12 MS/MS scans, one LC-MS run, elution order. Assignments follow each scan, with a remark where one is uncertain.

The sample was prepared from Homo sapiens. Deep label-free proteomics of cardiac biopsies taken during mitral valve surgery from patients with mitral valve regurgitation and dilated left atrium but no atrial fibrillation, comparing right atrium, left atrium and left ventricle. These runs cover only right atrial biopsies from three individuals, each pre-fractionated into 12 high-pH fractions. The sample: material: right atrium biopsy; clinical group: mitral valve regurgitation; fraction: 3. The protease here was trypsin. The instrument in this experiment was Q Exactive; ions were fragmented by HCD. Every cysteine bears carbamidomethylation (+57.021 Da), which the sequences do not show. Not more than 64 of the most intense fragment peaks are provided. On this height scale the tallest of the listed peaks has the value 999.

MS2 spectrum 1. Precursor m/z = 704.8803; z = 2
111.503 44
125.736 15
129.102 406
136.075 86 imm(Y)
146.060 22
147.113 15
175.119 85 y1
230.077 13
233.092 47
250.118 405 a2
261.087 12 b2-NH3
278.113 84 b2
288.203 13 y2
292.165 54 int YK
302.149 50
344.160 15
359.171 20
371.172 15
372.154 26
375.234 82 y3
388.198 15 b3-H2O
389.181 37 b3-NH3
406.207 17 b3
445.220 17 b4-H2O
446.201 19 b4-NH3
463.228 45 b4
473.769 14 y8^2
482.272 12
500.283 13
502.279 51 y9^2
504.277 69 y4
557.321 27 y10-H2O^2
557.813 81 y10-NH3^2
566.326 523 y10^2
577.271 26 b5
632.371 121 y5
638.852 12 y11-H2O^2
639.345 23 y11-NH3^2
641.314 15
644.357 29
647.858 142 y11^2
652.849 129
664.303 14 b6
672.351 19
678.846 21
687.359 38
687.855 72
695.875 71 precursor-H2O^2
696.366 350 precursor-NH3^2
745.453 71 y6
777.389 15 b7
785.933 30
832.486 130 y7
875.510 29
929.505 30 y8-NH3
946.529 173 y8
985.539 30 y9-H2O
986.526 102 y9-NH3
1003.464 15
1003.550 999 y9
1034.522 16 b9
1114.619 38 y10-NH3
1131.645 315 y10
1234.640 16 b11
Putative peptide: NYKGNSIKESIR, probability 99%
Modifications: none | Monoisotopic mass: 1407.7470 Da | Order not fixed by the main ion series: none

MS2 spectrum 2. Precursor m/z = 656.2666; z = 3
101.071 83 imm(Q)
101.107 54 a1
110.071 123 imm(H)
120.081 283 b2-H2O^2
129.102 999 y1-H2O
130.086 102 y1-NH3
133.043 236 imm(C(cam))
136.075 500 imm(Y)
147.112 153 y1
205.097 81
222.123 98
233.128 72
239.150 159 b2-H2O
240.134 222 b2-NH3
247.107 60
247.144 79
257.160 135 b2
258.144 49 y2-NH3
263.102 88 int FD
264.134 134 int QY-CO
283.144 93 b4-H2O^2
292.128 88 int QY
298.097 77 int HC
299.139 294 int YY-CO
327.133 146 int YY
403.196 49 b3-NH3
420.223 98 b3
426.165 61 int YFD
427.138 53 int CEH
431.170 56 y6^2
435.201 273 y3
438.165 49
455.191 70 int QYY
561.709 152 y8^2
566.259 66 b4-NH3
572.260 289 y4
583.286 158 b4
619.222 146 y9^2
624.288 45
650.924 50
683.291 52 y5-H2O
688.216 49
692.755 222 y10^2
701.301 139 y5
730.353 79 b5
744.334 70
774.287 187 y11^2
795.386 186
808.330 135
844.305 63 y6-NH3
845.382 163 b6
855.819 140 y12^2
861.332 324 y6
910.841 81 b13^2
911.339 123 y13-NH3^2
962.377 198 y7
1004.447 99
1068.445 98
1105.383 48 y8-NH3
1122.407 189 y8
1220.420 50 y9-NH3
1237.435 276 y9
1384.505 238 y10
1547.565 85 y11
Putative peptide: KQYYFDCTCEHCQK, probability 99%
Modifications: only the fixed ones | Monoisotopic mass: 1965.7808 Da | Order not fixed by the main ion series: K1-Q2, C12-Q13

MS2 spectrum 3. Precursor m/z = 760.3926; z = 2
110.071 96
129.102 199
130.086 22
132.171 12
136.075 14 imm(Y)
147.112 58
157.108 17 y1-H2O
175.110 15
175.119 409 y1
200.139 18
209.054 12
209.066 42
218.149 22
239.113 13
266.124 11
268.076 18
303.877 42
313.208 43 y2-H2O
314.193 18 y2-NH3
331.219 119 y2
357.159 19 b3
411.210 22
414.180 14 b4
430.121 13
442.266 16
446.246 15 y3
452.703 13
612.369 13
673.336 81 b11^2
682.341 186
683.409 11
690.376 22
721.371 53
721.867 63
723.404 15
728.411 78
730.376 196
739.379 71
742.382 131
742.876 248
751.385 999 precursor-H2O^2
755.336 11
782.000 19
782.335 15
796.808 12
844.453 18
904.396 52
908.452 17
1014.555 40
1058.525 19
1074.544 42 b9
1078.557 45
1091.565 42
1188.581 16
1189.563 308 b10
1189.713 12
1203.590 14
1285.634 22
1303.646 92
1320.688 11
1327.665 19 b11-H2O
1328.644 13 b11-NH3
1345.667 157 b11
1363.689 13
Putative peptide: CPVGYVLREDRR, probability 90%
Modifications: only the fixed ones | Monoisotopic mass: 1518.7725 Da | Order not fixed by the main ion series: C1-V3, Y5-E9
Likely interfering peptide: KAEIGIAM[+15.9949]GSGTAVAK [z=2] - y1 147.112, b2 200.139, y2 218.149, b4 442.266, b6 612.369, b7 683.409, y8 690.376, y10 908.452, y12 1078.557, y14 1320.688

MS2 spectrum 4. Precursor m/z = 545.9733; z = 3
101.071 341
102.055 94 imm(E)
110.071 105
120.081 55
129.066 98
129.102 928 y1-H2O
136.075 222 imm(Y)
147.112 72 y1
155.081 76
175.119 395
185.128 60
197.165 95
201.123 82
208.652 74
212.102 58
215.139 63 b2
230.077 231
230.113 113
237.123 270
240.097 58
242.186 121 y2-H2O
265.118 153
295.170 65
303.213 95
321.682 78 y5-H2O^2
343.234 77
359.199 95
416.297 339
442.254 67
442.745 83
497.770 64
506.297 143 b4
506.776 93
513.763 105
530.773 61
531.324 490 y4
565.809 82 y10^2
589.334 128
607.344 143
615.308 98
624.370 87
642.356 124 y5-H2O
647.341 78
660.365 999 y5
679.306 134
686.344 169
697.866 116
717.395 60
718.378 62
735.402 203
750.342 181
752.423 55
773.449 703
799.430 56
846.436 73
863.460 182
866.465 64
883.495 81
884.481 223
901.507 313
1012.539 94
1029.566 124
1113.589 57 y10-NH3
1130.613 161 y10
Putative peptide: TIYKLNGVSERDLK, probability 60% / TIYKLNGVSEDRLK, probability 25%
These differ by one swap of neighbours.

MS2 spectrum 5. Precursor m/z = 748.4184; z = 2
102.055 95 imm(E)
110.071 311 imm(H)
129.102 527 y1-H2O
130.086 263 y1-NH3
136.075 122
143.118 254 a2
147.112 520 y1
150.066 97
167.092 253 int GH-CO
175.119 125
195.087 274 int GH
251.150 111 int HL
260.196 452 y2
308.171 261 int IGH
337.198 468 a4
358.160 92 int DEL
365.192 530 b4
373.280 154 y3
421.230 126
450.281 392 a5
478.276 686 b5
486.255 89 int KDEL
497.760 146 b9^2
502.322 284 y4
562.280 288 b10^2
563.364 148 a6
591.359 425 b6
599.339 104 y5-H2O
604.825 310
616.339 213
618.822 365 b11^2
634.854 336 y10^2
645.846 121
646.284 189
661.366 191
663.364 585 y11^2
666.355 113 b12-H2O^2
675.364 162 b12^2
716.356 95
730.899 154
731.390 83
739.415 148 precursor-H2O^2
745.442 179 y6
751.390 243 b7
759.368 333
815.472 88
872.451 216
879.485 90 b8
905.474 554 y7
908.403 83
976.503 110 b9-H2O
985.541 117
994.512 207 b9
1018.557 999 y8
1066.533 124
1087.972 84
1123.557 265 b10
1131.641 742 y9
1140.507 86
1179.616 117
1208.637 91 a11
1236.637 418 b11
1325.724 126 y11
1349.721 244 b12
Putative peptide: GIGHLLCKDELLK, probability 99%
Modifications: only the fixed ones | Monoisotopic mass: 1494.8228 Da | Order not fixed by the main ion series: G1-I2

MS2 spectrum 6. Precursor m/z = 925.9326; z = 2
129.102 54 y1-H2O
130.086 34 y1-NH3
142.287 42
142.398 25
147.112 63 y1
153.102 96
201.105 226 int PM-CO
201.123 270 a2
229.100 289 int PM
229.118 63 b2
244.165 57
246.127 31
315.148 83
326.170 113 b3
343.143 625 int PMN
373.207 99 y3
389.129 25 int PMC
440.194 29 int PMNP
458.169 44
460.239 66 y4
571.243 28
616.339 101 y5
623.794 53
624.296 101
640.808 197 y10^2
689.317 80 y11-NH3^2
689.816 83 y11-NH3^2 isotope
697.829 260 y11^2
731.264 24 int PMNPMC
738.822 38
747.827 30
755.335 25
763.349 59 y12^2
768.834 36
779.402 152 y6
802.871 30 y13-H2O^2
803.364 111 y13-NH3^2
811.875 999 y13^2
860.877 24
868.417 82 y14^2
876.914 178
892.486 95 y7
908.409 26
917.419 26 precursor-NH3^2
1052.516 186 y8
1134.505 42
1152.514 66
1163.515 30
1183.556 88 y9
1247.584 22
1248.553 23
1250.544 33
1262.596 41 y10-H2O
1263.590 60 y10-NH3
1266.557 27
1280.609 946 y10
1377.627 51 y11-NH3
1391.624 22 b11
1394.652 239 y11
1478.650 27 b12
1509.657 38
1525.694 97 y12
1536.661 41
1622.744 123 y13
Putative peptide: DIPMNPMCIYRSPEK, probability 99%
Modifications: only the fixed ones | Monoisotopic mass: 1849.8525 Da | Order not fixed by the main ion series: P13-E14

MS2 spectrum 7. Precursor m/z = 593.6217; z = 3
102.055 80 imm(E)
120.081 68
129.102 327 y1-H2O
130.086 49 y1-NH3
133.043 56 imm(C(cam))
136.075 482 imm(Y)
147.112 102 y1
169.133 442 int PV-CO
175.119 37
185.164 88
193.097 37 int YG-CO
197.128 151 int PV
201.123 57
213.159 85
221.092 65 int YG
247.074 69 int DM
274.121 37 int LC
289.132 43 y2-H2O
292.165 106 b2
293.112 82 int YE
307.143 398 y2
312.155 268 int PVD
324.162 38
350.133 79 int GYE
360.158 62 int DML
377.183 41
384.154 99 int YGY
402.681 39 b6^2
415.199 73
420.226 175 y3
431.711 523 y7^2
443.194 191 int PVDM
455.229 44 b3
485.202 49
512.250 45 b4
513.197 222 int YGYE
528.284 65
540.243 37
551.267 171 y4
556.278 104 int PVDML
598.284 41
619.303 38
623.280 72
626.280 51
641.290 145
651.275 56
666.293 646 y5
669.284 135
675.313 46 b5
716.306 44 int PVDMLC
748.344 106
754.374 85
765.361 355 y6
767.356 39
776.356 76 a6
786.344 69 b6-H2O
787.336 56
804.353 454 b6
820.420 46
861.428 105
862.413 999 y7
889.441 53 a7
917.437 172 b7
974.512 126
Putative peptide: YKYGYEIPVDMLCK, probability 99%
Modifications: only the fixed ones | Monoisotopic mass: 1777.8419 Da | Order not fixed by the main ion series: Y1-K2

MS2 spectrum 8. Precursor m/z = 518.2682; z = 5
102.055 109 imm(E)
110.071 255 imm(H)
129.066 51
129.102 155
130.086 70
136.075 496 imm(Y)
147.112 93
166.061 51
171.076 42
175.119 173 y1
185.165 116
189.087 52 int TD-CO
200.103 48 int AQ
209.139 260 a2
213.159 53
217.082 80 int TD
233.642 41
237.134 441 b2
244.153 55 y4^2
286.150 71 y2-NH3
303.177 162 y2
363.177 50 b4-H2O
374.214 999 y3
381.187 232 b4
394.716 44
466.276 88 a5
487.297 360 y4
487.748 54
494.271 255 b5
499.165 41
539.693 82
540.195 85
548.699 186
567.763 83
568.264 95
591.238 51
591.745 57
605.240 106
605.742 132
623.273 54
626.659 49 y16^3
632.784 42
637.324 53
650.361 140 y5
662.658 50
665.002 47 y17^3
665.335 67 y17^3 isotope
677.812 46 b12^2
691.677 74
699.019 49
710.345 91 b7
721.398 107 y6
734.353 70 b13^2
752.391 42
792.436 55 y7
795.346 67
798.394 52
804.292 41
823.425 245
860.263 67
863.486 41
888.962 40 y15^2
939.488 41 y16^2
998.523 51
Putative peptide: HVSGITDTEEERIKEAAAYIAQR, probability 99%
Modifications: none | Monoisotopic mass: 2586.3038 Da | Order not fixed by the main ion series: H1-V2, S3-G4, E9-R12, K14-A16

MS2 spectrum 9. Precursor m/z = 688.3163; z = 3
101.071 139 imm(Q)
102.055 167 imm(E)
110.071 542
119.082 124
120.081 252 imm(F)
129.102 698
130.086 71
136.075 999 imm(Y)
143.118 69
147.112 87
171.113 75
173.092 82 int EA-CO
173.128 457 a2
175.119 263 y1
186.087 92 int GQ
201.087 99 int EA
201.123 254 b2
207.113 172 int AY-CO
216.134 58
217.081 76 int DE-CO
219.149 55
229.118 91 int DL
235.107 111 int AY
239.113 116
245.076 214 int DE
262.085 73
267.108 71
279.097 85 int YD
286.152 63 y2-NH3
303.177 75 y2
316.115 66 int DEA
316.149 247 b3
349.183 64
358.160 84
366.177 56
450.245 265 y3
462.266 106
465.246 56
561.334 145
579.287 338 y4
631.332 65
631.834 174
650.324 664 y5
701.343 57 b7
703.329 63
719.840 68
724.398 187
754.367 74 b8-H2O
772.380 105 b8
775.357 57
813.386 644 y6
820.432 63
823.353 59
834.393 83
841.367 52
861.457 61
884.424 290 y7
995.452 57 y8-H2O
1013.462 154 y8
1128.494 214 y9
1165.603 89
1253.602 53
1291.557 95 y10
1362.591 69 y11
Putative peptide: TVDLSGQAYDEAYAEFQR, probability 99%
Modifications: none | Monoisotopic mass: 2061.9280 Da | Order not fixed by the main ion series: T1-V2, L4-Q7

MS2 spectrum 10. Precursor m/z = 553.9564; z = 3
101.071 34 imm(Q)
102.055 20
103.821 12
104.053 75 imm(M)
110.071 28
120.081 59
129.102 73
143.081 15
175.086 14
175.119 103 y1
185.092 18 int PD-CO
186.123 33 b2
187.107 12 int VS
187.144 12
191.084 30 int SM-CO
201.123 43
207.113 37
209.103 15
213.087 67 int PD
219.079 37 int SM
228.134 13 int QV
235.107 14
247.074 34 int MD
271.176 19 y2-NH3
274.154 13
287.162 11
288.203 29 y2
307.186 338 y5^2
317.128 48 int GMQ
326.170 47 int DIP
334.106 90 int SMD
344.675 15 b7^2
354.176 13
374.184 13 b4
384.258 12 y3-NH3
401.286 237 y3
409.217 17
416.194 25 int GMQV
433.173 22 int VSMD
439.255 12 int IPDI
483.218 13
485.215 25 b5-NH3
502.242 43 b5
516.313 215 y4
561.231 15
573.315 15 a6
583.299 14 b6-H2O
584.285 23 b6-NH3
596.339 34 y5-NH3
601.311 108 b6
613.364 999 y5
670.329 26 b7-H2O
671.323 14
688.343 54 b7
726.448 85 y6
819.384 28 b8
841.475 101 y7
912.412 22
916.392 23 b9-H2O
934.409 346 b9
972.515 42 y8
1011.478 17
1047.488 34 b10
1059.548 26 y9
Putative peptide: GKGMQVSMDIPDILR, probability 98%
Modifications: none | Monoisotopic mass: 1658.8484 Da | Order not fixed by the main ion series: G1-K2, G3-M4

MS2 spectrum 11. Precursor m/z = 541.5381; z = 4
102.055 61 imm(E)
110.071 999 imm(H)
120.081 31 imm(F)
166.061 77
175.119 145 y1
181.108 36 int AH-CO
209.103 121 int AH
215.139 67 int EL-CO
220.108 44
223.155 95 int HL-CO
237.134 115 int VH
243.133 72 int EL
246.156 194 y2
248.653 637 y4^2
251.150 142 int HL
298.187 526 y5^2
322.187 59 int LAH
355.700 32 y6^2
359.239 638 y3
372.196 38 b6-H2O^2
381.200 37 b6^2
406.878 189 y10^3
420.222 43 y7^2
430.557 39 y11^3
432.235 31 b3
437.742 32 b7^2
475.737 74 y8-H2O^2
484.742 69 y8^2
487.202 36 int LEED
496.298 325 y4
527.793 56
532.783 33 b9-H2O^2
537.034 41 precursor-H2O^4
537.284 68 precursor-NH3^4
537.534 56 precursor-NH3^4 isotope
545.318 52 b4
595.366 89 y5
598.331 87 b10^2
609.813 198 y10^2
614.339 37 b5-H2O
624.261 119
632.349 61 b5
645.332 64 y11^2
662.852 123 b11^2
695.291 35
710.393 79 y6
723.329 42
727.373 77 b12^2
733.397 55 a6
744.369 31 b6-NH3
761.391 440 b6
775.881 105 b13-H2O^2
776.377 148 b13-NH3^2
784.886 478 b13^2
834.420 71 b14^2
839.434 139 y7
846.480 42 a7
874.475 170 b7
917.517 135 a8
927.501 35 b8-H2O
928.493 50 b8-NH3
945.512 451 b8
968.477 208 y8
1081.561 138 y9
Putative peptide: QRFLSELAHLEEDVHLAR, probability 99%
Modifications: none | Monoisotopic mass: 2162.1232 Da | Order not fixed by the main ion series: Q1-F3

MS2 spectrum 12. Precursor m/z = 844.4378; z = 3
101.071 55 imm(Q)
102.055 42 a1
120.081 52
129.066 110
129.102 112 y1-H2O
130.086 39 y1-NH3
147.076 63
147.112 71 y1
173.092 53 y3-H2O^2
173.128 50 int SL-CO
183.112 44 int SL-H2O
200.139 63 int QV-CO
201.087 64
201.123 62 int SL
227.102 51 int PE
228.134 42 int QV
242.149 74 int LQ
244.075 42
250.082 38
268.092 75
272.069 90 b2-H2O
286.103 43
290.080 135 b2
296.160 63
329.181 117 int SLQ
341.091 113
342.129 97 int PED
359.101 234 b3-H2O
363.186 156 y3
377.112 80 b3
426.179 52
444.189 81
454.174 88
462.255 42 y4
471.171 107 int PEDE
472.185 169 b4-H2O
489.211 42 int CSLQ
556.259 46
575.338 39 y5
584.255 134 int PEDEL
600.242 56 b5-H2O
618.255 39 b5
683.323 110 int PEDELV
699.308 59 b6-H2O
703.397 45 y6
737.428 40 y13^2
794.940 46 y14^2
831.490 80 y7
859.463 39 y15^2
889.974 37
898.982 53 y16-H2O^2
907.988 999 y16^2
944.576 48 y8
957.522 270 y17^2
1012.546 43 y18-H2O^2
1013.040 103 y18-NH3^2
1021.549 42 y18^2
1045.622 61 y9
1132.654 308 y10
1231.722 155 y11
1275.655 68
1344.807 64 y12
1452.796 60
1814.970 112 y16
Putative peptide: ECSLQVPEDELVSTLKQLVSEK, probability 99%
Modifications: only the fixed ones | Monoisotopic mass: 2530.2836 Da | Order not fixed by the main ion series: E1-C2, S20-E21